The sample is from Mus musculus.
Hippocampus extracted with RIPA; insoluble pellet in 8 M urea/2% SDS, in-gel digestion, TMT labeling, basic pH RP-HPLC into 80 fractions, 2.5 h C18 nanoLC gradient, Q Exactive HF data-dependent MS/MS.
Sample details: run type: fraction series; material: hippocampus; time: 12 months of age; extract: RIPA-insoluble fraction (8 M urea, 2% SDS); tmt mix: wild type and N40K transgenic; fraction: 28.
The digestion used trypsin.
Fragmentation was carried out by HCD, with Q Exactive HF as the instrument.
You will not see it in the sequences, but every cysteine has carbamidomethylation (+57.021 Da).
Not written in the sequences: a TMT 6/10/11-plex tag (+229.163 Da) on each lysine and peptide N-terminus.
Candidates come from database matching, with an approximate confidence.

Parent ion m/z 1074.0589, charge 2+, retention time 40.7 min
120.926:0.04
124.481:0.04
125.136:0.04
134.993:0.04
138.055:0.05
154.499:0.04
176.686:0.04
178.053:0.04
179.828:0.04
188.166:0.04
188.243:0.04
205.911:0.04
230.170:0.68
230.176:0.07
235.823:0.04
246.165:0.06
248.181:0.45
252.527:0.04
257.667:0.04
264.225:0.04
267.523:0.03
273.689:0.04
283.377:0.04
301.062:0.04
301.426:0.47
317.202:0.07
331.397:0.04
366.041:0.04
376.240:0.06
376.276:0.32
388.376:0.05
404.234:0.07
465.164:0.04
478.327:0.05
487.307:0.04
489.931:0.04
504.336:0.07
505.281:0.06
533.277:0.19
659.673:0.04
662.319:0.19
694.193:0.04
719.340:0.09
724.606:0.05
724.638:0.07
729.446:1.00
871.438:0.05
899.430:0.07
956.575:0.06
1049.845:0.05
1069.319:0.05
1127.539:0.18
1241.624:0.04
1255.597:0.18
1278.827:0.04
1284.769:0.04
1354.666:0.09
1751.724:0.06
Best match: SSEEGPM[Oxidation]LDQVPQQK (99%)
PTMs: oxidation on M7
Mass error: +2.4 ppm
Bond coverage: 9 of 14
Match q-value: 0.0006
Measured neutral mass: 2146.103 Da
Stretches of unproven order: P6-D9, Q10-V11, P12-Q13
What each peak is:
y1: 376.276
y2: 504.336
y4: 729.446
y6: 956.575
b1: 317.202
b2: 404.234
b3: 533.277
b4: 662.319
b5: 719.340
y2-NH3: 487.307
b7-CH4SO: 899.430
b9-CH4SO: 1127.539
b10-CH4SO: 1255.597
b11-CH4SO: 1354.666
a2: 376.240
a3: 505.281
tag ion: 230.170